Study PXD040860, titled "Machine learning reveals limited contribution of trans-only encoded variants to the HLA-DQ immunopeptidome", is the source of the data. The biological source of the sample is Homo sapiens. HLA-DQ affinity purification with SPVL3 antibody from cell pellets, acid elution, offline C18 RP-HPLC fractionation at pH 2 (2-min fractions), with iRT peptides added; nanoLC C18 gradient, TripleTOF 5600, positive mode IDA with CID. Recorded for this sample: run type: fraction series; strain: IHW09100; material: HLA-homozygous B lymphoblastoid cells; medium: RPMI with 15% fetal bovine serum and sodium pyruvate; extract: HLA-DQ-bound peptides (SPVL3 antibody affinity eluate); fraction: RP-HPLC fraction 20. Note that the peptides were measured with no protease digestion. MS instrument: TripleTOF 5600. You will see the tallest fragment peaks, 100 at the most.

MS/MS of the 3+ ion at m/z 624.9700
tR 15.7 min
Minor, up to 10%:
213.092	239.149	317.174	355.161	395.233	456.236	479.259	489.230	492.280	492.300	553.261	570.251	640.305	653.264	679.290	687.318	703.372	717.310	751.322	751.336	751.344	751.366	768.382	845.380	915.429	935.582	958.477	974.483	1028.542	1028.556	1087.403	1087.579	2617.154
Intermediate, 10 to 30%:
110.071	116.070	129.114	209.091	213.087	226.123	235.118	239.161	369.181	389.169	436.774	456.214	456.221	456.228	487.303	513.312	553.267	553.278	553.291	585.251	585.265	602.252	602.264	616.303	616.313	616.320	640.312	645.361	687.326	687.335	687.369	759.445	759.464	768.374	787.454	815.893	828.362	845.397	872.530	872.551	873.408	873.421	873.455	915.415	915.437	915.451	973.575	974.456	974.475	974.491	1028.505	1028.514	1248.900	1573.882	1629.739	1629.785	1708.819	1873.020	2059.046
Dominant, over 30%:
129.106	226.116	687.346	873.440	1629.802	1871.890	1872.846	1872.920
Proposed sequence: DKPDNFQLFQSPHGKD 90%
Calculated mass: 1871.8802 Da
Bond coverage: 10 of 15
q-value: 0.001
Source protein: Serotransferrin (TF, Q29443)
Taxon: Bos taurus
Measured neutral mass: 1871.888 Da
Peak identities: 456.221 (y4+), 553.278 (y5+), 640.305 (y6+), 768.374 (y7+), 915.429 (y8+), 1028.514 (y9+), 1629.785 (y14+), 456.214 (b4+), 570.251 (b5+), 717.310 (b6+), 845.380 (b7+), 958.477 (b8+), 553.267 (b9++), 751.336 (y7-NH3+), 226.116 (b2-H2O+), 828.362 (b7-NH3+), 110.071 (imm H)